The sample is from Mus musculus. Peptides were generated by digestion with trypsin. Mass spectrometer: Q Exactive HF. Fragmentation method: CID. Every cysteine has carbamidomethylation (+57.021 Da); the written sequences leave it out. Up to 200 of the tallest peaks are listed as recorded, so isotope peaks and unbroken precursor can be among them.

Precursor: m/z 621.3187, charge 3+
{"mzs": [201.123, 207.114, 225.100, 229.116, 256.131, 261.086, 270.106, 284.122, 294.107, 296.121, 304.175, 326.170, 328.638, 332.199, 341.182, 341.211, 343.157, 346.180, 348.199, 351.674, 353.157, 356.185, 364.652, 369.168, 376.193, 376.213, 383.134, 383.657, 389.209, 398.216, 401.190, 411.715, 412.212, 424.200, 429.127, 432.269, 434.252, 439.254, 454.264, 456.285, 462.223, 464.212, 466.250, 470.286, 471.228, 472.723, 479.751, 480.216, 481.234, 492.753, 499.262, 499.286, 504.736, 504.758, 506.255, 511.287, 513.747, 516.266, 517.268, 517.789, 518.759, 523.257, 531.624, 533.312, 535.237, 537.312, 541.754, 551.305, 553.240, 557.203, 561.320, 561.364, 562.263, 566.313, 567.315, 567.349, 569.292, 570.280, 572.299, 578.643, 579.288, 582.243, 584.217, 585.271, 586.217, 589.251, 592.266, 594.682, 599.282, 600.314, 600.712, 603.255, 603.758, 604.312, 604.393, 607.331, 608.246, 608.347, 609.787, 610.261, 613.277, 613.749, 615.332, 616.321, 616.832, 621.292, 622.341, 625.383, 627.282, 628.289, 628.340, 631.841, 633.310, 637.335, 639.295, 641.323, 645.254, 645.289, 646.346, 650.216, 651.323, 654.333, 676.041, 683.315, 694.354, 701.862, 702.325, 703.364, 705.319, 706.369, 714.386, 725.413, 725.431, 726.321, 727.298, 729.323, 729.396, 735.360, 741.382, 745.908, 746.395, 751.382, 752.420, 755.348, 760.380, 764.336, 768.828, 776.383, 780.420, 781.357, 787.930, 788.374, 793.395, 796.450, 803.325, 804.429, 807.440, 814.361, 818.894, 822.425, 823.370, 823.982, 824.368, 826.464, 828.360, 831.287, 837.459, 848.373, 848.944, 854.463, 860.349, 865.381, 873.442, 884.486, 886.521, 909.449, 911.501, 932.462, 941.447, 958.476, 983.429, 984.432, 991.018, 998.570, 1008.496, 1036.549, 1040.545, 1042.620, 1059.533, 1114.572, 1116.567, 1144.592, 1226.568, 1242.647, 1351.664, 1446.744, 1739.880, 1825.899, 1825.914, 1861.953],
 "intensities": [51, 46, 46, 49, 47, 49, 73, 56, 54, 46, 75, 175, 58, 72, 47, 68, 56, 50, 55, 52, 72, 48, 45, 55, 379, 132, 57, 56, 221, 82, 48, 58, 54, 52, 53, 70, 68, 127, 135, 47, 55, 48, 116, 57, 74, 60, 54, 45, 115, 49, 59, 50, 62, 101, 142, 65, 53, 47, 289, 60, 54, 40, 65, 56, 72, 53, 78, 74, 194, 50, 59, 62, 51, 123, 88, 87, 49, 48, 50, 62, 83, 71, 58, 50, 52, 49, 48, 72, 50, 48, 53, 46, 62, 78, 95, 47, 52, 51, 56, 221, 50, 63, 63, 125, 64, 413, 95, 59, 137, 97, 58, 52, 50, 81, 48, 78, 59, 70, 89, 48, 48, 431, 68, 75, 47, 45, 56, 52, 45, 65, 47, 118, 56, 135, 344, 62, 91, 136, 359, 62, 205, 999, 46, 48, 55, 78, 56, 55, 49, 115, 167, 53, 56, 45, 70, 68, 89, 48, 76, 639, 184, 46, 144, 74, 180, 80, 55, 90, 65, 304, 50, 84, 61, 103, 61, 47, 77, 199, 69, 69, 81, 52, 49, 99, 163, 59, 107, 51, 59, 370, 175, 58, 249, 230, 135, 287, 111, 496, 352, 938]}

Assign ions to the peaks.
389.209 y3
517.268 y4
654.333 y5
751.382 y6
376.193 y6^2
822.425 y7
411.715 y7^2
1008.496 y8
504.758 y8^2
1446.744 y12
787.930 y13^2
741.382 b7
854.463 b8
1040.545 b9
499.262 y4-18
270.106 b3-18
826.464 a8
615.332 precursor-18^3
1861.953 precursor
326.170 PDI internal
341.182 KPD internal
439.254 PDIL internal
454.264 KPDI internal
412.212 y7^2 isotope

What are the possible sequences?
* [Acetyl]-SGTKPDILWAPHQVDR, probability 99%

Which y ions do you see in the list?
y3, y4, y5, y6, y7, y8, y12 and y13.

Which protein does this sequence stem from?
GATOR2 complex protein MIOS (Mios, Q8VE19), residues 2 to 17.

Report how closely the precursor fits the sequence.
The m/z calculates to 621.3234, so the error is -7.5 ppm.